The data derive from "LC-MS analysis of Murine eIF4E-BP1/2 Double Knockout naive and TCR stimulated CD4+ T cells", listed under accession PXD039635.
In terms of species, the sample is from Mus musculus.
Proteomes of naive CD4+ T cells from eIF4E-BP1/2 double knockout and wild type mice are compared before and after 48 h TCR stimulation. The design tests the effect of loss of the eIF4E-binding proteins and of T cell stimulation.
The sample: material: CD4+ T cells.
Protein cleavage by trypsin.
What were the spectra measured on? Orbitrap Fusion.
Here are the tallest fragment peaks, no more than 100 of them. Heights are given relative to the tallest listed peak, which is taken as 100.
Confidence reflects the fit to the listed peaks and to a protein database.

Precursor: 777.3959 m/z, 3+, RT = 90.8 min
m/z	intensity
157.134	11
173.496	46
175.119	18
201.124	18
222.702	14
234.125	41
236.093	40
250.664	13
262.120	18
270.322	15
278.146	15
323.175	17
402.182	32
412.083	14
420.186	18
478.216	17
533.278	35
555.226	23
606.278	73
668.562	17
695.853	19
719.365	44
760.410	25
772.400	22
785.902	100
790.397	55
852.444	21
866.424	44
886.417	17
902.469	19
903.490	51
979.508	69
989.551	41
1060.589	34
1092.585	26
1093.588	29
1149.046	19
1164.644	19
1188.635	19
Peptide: NFSAIINPPQAC[Carboxymethyl]ILAIGASEDK [90%]
Modified residues: carboxymethylation on C12; Molecular formula: C102H164N26O34S; Intensity explained: 49%; Bonds covered: 9 of 21; Species: Mus musculus
Peak identities: y4 = 478.216 | y6 = 606.278 | y7 = 719.365 | y8 = 790.397 | y9 = 903.490 | y15^2 = 785.902 | b2 = 262.120 | b4 = 420.186 | b5 = 533.278 | b7 = 760.410 | y8-18 = 772.400 | b4-18 = 402.182 | a2 = 234.125 | internal-PPQ = 323.175 | internal-PPQAC[Carboxymethyl] = 555.226